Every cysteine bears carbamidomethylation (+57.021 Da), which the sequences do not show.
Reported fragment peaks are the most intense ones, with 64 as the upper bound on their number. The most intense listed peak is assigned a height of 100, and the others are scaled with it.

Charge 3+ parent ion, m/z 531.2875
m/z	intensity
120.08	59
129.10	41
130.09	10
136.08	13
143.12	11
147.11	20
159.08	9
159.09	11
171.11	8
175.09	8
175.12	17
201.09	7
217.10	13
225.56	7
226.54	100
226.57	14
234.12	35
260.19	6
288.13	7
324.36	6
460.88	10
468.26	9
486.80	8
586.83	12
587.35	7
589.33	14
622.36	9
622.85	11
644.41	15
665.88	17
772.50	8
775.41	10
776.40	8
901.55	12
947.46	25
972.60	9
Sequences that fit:
- NFSAAEAEKLGLVSR - 99%
Formula: C69H114N20O23
Matched intensity: 36%
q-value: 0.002
Protein: ClpP/crotonase (FOMPIDRAFT_1131961, S8DX46)
Protein positions: 188-202
Precursor neutral mass: 1590.841 Da
Residues the ladder does not order: N1-F2, A5-E6, L10-S14
Assigned peaks: imm F (120.08), a2+ (234.12), y1+ (175.12), y13++ (665.88), y6+ (644.41), y11++ (586.83), y8+ (901.55), y12++ iso1 (622.85), y9+ (972.60), y12++ (622.36), y9++ (486.80), y7+ (772.50)

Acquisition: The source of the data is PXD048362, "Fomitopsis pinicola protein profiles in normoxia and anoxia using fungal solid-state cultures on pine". The sample was taken from Fomitopsis pinicola. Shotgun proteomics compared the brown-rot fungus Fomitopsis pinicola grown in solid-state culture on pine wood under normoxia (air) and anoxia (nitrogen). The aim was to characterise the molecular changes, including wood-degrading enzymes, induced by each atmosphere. Protein cleavage by trypsin. MS instrument: Orbitrap Exploris 480.